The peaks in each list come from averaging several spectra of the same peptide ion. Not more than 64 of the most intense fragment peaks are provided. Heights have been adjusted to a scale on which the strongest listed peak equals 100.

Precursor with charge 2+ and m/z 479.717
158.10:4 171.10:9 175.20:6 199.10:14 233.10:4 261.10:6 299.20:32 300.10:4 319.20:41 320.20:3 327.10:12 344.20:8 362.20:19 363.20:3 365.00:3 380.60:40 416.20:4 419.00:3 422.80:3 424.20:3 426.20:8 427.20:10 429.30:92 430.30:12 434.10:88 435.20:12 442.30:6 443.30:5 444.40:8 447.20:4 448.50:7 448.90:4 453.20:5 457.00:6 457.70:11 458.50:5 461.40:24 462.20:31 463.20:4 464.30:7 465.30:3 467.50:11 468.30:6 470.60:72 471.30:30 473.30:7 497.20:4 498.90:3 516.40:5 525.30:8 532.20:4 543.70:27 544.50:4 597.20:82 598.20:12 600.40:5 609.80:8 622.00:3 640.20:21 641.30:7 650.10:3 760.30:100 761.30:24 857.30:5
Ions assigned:
- y1+, 175.20
- y3+, 319.20
- y4+, 434.10
- y5+, 597.20
- y5++, 299.20
- y6+, 760.30
- y6++, 380.60
- y7+, 857.30
- y7++, 429.30
- b2+, 199.10
- b3+, 362.20
- b4+, 525.30
- b5+, 640.20
- y1-NH3+, 158.10
- y4-H2O+, 416.20
- b3-H2O+, 344.20
- a2+, 171.10
- a4+, 497.20
- parent-H2O++, 470.60
- b3+ M+1, 363.20
- y4+ M+1, 435.20
- y5+ M+1, 598.20
- b5+ M+1, 641.30
- y6+ M+1, 761.30
Possible identities:
  TPYYDSGR (prob. 99%)
Molecular formula: C42H59N11O15; Theoretical neutral mass: 957.4192 Da; Backbone bonds with an ion: 6 of 7; Protein's organism: Schizosaccharomyces pombe

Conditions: Organism: Schizosaccharomyces pombe. Fragmentation used: CID. MS2 resolution: low (0.5 m/z tolerance).